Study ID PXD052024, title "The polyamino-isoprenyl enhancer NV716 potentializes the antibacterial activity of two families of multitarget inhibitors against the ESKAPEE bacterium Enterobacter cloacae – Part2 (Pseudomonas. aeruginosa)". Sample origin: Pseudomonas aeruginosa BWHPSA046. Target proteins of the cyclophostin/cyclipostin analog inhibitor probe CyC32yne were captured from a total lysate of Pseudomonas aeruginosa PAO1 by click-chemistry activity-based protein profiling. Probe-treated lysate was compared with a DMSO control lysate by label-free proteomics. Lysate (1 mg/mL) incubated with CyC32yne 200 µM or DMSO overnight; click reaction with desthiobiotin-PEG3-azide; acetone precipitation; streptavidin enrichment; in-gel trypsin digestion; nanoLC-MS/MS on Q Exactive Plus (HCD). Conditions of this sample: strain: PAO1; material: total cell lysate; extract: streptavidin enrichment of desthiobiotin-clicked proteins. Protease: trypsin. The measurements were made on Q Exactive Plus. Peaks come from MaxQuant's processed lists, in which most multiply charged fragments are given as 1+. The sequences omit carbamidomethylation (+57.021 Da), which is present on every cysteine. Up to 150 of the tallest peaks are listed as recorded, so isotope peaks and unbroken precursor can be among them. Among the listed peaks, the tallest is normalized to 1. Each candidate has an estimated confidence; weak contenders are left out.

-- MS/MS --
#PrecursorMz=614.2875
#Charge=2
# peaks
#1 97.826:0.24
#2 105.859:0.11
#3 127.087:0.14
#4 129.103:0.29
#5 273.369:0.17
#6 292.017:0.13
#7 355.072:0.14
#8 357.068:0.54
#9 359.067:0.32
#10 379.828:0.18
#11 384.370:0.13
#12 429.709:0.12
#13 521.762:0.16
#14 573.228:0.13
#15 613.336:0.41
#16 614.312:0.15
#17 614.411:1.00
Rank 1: KLMETGDYDR
Confidence in the match: low, 60%
Peak annotations: none